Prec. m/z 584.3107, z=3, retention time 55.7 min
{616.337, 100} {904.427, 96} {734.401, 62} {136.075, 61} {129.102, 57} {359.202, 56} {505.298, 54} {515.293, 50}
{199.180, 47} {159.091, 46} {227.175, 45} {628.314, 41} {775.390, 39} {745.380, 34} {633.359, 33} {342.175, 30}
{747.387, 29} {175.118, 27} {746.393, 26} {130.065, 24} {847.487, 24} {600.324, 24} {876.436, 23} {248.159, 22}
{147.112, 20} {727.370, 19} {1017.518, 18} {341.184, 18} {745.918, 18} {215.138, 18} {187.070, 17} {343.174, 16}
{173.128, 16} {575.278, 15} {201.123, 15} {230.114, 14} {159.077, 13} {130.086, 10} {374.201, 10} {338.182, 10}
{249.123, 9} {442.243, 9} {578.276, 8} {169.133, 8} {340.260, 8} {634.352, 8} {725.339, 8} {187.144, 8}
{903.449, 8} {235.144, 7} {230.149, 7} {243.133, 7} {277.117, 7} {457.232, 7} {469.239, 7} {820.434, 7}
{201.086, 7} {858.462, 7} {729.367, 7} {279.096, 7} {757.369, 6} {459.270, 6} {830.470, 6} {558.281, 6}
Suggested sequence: GERVWFELTQGSITK
Assignment confidence: 99%
Mods: none; Calculated monoisotopic mass: 1749.9050 Da; Precursor mass error: +3.0 ppm; Protein's organism: Homo sapiens; Residues whose order the peaks leave open: G1-E2, G11-I13
Assignments: 147.112 y1; 248.159 y2; 505.298 y5; 633.359 y6; 734.401 y7; 847.487 y8; 187.070 b2; 343.174 b3; 442.243 b4; 628.314 b5; 775.390 b6; 904.427 b7; 1017.518 b8; 129.102 y1-H2O; 130.086 y1-NH3; 230.149 y2-H2O; 616.337 y6-NH3; 830.470 y8-NH3; 757.369 b6-H2O; 159.077 a2; 600.324 a5; 876.436 a7; 173.128 internal SI-CO; 187.144 internal LT-CO; 201.123 internal SI; 215.138 internal LT; 230.114 internal TQ; 243.133 internal EL; 249.123 internal FE-CO; 277.117 internal FE; 159.091 W immonium

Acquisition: The specimen is from Homo sapiens. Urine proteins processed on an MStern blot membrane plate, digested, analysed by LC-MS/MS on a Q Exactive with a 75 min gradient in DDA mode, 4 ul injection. The proteins were cleaved with trypsin. Precursors were fragmented using HCD.